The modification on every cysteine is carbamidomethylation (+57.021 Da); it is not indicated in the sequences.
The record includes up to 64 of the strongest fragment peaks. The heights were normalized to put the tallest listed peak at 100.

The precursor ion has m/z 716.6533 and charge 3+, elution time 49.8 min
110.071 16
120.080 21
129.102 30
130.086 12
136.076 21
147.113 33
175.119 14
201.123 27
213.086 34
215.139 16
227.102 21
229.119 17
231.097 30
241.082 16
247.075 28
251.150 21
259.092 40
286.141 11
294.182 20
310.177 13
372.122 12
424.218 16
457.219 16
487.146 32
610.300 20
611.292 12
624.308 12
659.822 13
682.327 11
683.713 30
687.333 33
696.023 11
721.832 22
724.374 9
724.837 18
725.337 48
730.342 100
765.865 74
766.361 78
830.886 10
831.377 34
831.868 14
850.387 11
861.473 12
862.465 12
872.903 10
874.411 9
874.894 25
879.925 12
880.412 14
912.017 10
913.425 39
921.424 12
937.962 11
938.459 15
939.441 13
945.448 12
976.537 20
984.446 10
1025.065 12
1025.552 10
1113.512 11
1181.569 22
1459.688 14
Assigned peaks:
147.11,y1
310.18,y2
424.22,y3
610.30,y4
624.31,y9++
1459.69,y11
730.34,y11++
765.87,y12++
879.93,y14++
945.45,y15++
259.09,b2
129.10,y1-H2O
130.09,y1-NH3
721.83,y11-NH3++
241.08,b2-H2O
372.12,b3-H2O
487.15,b4-H2O
231.10,a2
110.07,imm. H
136.08,imm. Y
766.36,y12++ isotope
Match: EEMDIAPDCNHLLWNYK
Reliability: secure
Next best: none found
PTMs: only the fixed ones | Molecular formula: C94H138N24O30S2 | Precursor error: -3.3 ppm | Share of listed intensity explained: 45% | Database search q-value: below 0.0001 | From protein: Golgi apparatus protein 1 (F2P81_004098, A0A6A4TIR4) | Position in protein: 110-126 | Taxon: Scophthalmus maximus | Neutral mass: 2146.938 Da

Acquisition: The sample originates from Scophthalmus maximus. The proteins were cleaved with trypsin. Fragment spectra were generated by HCD and measured on Q Exactive HF.